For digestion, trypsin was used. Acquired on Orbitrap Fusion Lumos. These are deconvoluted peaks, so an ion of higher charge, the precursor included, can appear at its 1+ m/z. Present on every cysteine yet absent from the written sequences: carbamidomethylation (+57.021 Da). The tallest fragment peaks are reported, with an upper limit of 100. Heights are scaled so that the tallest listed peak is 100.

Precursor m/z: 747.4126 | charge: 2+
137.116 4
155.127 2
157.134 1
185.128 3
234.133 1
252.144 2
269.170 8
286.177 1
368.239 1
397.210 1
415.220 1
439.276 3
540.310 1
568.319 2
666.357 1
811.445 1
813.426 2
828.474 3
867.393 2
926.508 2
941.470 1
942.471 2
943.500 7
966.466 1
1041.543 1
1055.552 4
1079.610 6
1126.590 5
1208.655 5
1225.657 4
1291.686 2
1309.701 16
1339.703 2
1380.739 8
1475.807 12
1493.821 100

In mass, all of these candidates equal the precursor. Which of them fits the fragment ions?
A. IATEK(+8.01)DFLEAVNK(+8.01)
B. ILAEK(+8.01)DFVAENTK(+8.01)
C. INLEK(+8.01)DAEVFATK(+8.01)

A

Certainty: 99%
Annotated peaks: y1 (155.127), y2 (269.170), y3 (368.239), y4 (439.276), y5 (568.319), y7 (828.474), y8 (943.500), y9 (1079.610), y9++ (540.310), y10 (1208.655), y11 (1309.701), y12 (1380.739), b2 (185.128), b3 (286.177), b4 (415.220), b6 (666.357), b7 (813.426), b8 (926.508), b9 (1055.552), b10 (1126.590), b11 (1225.657), b12 (1339.703), y1-H2O (137.116), y2-NH3 (252.144), y7-NH3 (811.445), y11-H2O (1291.686), b4-H2O (397.210), a2 (157.134), precursor (1493.821)